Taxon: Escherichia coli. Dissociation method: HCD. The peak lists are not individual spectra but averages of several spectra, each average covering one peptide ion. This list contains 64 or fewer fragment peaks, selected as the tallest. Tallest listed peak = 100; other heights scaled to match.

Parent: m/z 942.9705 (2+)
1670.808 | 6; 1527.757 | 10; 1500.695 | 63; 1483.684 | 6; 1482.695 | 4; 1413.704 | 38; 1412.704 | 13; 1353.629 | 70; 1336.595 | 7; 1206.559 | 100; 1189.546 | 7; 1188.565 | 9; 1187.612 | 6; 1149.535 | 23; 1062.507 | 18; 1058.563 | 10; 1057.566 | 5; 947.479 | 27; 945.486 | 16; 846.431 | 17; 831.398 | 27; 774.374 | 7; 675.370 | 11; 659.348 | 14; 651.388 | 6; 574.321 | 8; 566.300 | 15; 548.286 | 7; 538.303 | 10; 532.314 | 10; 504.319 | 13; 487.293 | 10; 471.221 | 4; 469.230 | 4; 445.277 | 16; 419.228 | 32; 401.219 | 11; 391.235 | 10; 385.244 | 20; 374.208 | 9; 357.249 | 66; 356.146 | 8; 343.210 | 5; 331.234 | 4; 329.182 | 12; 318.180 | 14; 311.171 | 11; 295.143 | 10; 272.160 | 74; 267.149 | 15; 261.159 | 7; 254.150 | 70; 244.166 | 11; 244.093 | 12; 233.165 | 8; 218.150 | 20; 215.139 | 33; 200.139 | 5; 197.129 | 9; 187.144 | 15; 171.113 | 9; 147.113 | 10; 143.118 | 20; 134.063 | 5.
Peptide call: ITGIFFGSDTGNTENIAK (99%)
Intensity explained: 75%; Bonds covered: 15 of 17; Protein: Flavodoxin 1 (fldA, P61949); Organism: Escherichia coli; Order not shown by the fragments: I1-T2, G11-N12
Peak assignments:
143.118	int GI-28
147.113	y1
171.113	int GI
187.144	a2
197.129	b2-18
200.139	y2-18
215.139	b2
218.150	y2
233.165	int IF-28
244.093	int EN
244.166	a3
254.150	b3-18
261.159	int IF
267.149	int FF-28
272.160	b3
295.143	int FF
318.180	int GIF
331.234	y3
357.249	a4
385.244	b4
419.228	int TGIF
445.277	y4
504.319	a5
532.314	b5
574.321	y5
675.370	y6
846.431	y8
947.479	y9
1062.507	y10
1149.535	y11
1206.559	y12
1336.595	y13-17
1353.629	y13
1482.695	y14-18
1483.684	y14-18 isotope
1500.695	y14
1670.808	y16